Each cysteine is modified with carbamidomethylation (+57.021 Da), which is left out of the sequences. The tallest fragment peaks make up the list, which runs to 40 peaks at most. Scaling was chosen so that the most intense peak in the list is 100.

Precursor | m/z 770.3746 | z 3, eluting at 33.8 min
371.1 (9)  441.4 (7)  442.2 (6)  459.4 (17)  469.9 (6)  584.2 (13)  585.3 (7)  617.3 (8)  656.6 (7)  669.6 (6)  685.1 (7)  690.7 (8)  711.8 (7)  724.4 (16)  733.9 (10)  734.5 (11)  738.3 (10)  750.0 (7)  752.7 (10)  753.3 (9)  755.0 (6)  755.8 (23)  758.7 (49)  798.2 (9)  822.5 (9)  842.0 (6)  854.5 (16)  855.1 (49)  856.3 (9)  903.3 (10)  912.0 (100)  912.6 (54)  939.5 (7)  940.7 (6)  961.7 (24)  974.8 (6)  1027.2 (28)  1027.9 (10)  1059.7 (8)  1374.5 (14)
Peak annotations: 617.3 = y10++ | 690.7 = y11++ | 733.9 = y12++ | 798.2 = y13++ | 854.5 = y14++ | 912.0 = y15++ | 961.7 = y16++ | 1027.2 = y17++ | 685.1 = y17+++ | 371.1 = b3-NH3 | 584.2 = b5-H2O | 1374.5 = b12-H2O | 459.4 = y7++ or a4
Top candidate: QQMVDLQSFSIDHFESNKR
Reliability: 0.99
Other possibilities: -
Modifications: none; Calculated mass: 2308.0906 Da; Error: +4.9 ppm; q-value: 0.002; Protein match: Thimet oligopeptidase A, putative (Tb07.8P12.250, Q57U35); Position in protein: 93-111; Organism: Trypanosoma brucei

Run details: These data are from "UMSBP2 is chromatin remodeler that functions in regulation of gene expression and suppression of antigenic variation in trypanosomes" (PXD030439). Taxonomy: Trypanosoma brucei. Experimental condition: material: cell lysate; treatment: affinity pull-down with TbUMSBP2 bait; extract: high-salt eluate, SDS-PAGE gel band, tryptic digest. Enzyme used for proteolysis: trypsin. Acquisition details: instrument LTQ Orbitrap, fragmentation CID. Low-resolution MS/MS; allow 0.5 m/z on fragment masses.